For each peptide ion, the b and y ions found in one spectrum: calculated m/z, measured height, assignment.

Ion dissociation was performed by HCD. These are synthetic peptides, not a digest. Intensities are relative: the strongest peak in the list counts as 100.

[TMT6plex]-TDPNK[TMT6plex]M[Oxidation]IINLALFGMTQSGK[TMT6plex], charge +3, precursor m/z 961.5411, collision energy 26
* 376.276 = 12 [y1]
* 433.297 = 19 [y2]
* 446.245 = 65 [b2]
* 520.329 = 38 [y3]
* 648.388 = 27 [y4]
* 694.405 = 19 [b8++]
* 749.435 = 42 [y5]
* 751.426 = 31 [b9++]
* 807.968 = 46 [b10++]
* 843.487 = 65 [b11++]
* 880.476 = 15 [y6]
* 900.029 = 100 [b12++]
* 937.497 = 92 [y7]
* 973.563 = 77 [b13++]
* 1002.074 = 38 [b14++]
* 1067.594 = 38 [b15++]
* 1084.566 = 54 [y8]
* 1118.118 = 27 [b16++]
* 1182.147 = 23 [b17++]
* 1197.650 = 23 [y9]
* 1219.189 = 62 [y18++]
* 1225.663 = 23 [b18++]
* 1254.174 = 12 [b19++]
* 1268.687 = 27 [y10]
* 1276.703 = 12 [y19++]
* 1495.814 = 12 [y12]

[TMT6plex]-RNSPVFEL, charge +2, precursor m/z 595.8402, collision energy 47
* 132.102 = 64 [y1]
* 342.703 = 100 [b4++]
* 386.271 = 43 [b1]
* 392.237 = 77 [b5++]
* 465.772 = 23 [b6++]
* 500.314 = 20 [b2]
* 587.346 = 25 [b3]
* 684.399 = 30 [b4]
* 783.467 = 41 [b5]

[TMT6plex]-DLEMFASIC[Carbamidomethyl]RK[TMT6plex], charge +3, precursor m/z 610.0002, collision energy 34
* 266.692 = 15 [y2++]
* 345.197 = 100 [b1]
* 346.707 = 13 [y3++]
* 376.276 = 90 [y1]
* 403.249 = 14 [y4++]
* 446.765 = 17 [y5++]
* 458.281 = 28 [b2]
* 482.284 = 14 [y6++]
* 532.377 = 3 [y2]
* 555.818 = 20 [y7++]
* 587.324 = 94 [b3]
* 621.338 = 94 [y8++]
* 685.860 = 29 [y9++]
* 692.407 = 7 [y3]
* 718.364 = 83 [b4]
* 726.862 = 18 [b10++]
* 742.402 = 76 [y10++]
* 865.433 = 33 [b5]
* 892.524 = 4 [y5]
* 936.470 = 19 [b6]
* 963.561 = 6 [y6]
* 1023.502 = 21 [b7]
* 1110.629 = 5 [y7]

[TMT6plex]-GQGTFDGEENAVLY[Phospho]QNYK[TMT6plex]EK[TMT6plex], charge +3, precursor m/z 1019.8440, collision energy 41
* 287.192 = 31 [b1]
* 376.276 = 53 [y1]
* 415.250 = 34 [b2]
* 472.272 = 26 [b3]
* 505.318 = 28 [y2]
* 570.345 = 8 [y5++]
* 573.319 = 55 [b4]
* 720.388 = 29 [b5]
* 755.889 = 7 [y7++]
* 812.431 = 8 [y8++]
* 835.415 = 100 [b6]
* 862.576 = 16 [y3]
* 892.436 = 30 [b7]
* 1021.479 = 37 [b8]
* 1025.640 = 13 [y4]
* 1139.682 = 13 [y5]
* 1150.521 = 28 [b9]
* 1264.564 = 27 [b10]
* 1267.741 = 7 [y6]
* 1335.601 = 21 [b11]
* 1547.754 = 7 [b13]

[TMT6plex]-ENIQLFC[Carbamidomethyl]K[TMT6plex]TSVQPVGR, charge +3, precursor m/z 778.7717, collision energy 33
* 175.119 = 67 [y1]
* 232.140 = 33 [y2]
* 359.213 = 67 [b1]
* 428.262 = 100 [y4]
* 473.256 = 67 [b2]
* 586.340 = 33 [b3]
* 714.398 = 67 [b4]
* 827.482 = 33 [b5]
* 954.027 = 33 [b12++]

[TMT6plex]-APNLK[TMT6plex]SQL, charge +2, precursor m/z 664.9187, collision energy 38
* 301.207 = 100 [b1]
* 398.260 = 2 [b2]
* 491.826 = 23 [b5++]
* 512.303 = 9 [b3]
* 514.819 = 12 [y7++]
* 535.342 = 13 [b6++]
* 599.371 = 21 [b7++]
* 625.387 = 9 [b4]
* 704.450 = 14 [y4]
* 817.534 = 6 [y5]
* 931.577 = 5 [y6]
* 1028.630 = 57 [y7]

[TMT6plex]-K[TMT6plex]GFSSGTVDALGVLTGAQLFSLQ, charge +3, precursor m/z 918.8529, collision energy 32
* 147.076 = 25 [y1]
* 260.160 = 12 [y2]
* 347.193 = 5 [y3]
* 494.261 = 5 [y4]
* 511.805 = 1 [b6++]
* 562.329 = 4 [b7++]
* 607.345 = 2 [y5]
* 611.863 = 5 [b8++]
* 669.377 = 26 [b9++]
* 704.895 = 32 [b10++]
* 735.404 = 1 [y6]
* 761.438 = 34 [b11++]
* 789.948 = 100 [b12++]
* 806.441 = 1 [y7]
* 839.482 = 94 [b13++]
* 896.024 = 41 [b14++]
* 946.548 = 10 [b15++]
* 975.059 = 10 [b16++]
* 1010.578 = 17 [b17++]
* 1074.607 = 15 [b18++]
* 1131.149 = 6 [b19++]
* 1204.683 = 1 [b20++]
* 1337.747 = 3 [b9]
* 1521.868 = 2 [b11]

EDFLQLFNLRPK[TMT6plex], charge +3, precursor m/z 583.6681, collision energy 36
* 245.077 = 23 [b2]
* 315.218 = 1 [y3++]
* 371.760 = 6 [y4++]
* 376.276 = 3 [y1]
* 392.145 = 9 [b3]
* 428.782 = 11 [y5++]
* 473.328 = 27 [y2]
* 502.316 = 41 [y6++]
* 558.858 = 73 [y7++]
* 622.887 = 100 [y8++]
* 679.430 = 46 [y9++]
* 752.964 = 17 [y10++]
* 810.477 = 5 [y11++]
* 856.557 = 3 [y5]
* 1003.625 = 5 [y6]
* 1116.709 = 2 [y7]

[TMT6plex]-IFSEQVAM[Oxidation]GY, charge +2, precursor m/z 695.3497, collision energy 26
* 182.081 = 5 [y1]
* 239.103 = 8 [y2]
* 343.254 = 5 [b1]
* 386.138 = 36 [y3]
* 457.175 = 14 [y4]
* 490.323 = 6 [b2]
* 556.244 = 3 [y5]
* 577.355 = 5 [b3]
* 706.397 = 15 [b4]
* 834.456 = 100 [b5]
* 933.524 = 90 [b6]
* 1004.561 = 88 [b7]
* 1151.597 = 10 [b8]
* 1208.618 = 3 [b9]

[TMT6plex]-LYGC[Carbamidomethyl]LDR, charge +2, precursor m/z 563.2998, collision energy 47
* 175.119 = 100 [y1]
* 290.146 = 5 [y2]
* 343.254 = 28 [b1]
* 403.230 = 3 [y3]
* 506.318 = 14 [b2]
* 563.339 = 17 [b3]
* 620.282 = 5 [y5]
* 723.370 = 9 [b4]
* 783.345 = 6 [y6]

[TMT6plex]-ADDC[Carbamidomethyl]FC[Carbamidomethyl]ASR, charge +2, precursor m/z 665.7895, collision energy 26
* 175.119 = 30 [y1]
* 301.207 = 8 [b1]
* 416.234 = 47 [b2]
* 531.261 = 93 [b3]
* 691.292 = 5 [b4]
* 800.318 = 100 [y6]
* 838.360 = 6 [b5]
* 915.345 = 46 [y7]
* 998.391 = 15 [b6]
* 1030.372 = 8 [y8]
* 1069.428 = 18 [b7]
* 1156.460 = 21 [b8]

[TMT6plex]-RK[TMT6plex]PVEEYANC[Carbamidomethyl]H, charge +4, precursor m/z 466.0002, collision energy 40
* 156.077 = 100 [y1]
* 193.639 = 5 [b1++]
* 280.866 = 2 [b3+++]
* 313.888 = 3 [b4+++]
* 316.107 = 17 [y2]
* 356.903 = 29 [b5+++]
* 372.268 = 5 [b2++]
* 386.271 = 4 [b1]
* 399.917 = 66 [b6+++]
* 420.795 = 3 [b3++]
* 430.150 = 7 [y3]
* 454.271 = 32 [b7+++]
* 470.329 = 5 [b4++]
* 477.950 = 16 [b8+++]
* 501.187 = 12 [y4]
* 515.964 = 25 [b9+++]
* 534.850 = 23 [b5++]
* 569.308 = 5 [b10+++]
* 599.371 = 85 [b6++]
* 664.251 = 4 [y5]
* 680.903 = 39 [b7++]
* 716.422 = 18 [b8++]
* 773.443 = 20 [b9++]